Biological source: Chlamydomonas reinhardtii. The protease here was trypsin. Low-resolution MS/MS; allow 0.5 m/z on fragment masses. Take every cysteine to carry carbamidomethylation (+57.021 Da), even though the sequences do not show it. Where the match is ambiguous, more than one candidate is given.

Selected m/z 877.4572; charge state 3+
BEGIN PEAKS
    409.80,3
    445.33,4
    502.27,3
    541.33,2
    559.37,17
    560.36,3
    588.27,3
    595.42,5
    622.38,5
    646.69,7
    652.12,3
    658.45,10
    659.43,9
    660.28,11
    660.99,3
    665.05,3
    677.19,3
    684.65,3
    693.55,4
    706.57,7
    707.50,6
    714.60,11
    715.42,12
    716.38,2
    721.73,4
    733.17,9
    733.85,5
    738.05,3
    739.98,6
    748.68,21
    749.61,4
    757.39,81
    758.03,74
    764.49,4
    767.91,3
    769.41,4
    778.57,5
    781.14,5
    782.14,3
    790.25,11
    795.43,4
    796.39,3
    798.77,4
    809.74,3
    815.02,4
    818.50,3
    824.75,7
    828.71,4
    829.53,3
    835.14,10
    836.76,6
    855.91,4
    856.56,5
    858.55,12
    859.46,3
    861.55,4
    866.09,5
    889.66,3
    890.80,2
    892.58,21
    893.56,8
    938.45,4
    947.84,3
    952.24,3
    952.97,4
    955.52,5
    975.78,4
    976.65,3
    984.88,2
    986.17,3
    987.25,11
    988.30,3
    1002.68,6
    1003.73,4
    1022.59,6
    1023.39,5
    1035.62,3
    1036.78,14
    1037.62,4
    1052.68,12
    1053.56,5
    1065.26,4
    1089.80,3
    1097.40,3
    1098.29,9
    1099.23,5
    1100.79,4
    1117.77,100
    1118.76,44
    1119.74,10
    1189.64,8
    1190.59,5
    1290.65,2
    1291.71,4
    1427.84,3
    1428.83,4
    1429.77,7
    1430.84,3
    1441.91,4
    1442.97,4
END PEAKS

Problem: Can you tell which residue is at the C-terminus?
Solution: Lysine [K].

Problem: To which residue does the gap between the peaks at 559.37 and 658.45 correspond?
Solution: Observed 99.08, residue mass 99.07, matched to valine (V).

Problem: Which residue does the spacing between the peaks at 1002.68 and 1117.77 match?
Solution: Observed difference: 115.09. Matching residue: aspartate (D). Residue mass: 115.03.

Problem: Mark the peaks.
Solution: {"y7": 559.37, "y8": 658.45, "y9": 795.43, "y10": 892.58, "y11": 1052.68, "y12": 1189.64, "y12++": 595.42, "y15++": 757.39, "y16++": 815.02, "b7": 818.50, "b8": 889.66, "b9": 1002.68, "b10": 1117.77, "b13": 1441.91, "b14++": 790.25, "b17++": 987.25, "b18++": 1036.78, "y7-H2O": 541.33, "y15-H2O++": 748.68, "y7 M+1": 560.36, "y9 M+1": 796.39, "b8 M+1": 890.80, "y10 M+1": 893.56, "b9 M+1": 1003.73, "y11 M+1": 1053.56, "b10 M+1": 1118.76, "y12 M+1": 1190.59, "b13 M+1": 1442.97}

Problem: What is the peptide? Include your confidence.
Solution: RLHLNLAAIDPNLHCPHVGPSGGGK
Assignment confidence: almost certain

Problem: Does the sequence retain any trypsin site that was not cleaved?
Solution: 1 missed, following R1.

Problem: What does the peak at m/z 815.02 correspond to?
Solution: The peak at m/z 815.02 belongs to y16++, i.e. the last 16 residues (DPNLHCPHVGPSGGGK), charge 2+.